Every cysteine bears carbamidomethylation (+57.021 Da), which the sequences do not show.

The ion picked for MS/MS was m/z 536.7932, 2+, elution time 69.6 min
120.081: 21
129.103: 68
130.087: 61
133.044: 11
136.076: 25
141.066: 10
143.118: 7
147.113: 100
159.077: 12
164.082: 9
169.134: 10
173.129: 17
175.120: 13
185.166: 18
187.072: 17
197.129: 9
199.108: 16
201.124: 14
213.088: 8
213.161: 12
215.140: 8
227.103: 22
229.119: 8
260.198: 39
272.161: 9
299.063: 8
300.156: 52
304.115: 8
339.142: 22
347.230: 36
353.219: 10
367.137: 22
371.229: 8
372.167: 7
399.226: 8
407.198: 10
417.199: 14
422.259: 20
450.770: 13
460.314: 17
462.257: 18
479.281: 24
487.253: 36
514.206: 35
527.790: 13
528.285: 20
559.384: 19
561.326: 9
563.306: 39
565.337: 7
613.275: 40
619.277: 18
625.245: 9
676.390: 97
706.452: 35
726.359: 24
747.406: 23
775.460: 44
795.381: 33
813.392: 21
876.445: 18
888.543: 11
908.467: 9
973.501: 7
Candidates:
1. N(+0.98)GGHFVISIK	confident
PTMs: deamidation on N1
Monoisotopic mass: 1071.5713 Da
Error: +0.5 ppm
Matched intensity: 54%
Bonds covered: 9 of 9
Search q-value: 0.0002
Species: Homo sapiens
Fragment ions: y1 147.113; y1-H2O 129.103; y1-NH3 130.087; b6 613.275; y2 260.198; y3 347.230; b5 514.206; y6 706.452; b8-H2O 795.381; b7 726.359; y9^2 479.281; b4 367.137; a4 339.142; b8 813.392; imm F 120.081; precursor-NH3^2 528.285; y7^2 422.259; y5 559.384; int VI-CO 185.166; int IS-CO 173.129; y4 460.314; int IS 201.124; precursor-H2O^2 527.790; y8^2 450.770; int VI 213.161; b8^2 407.198; b9-H2O 908.467

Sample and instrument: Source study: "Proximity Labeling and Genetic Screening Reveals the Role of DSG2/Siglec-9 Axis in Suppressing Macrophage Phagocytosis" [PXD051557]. The sample under study is from Homo sapiens. Enzyme used for proteolysis: trypsin. Instrument: Q Exactive, HCD.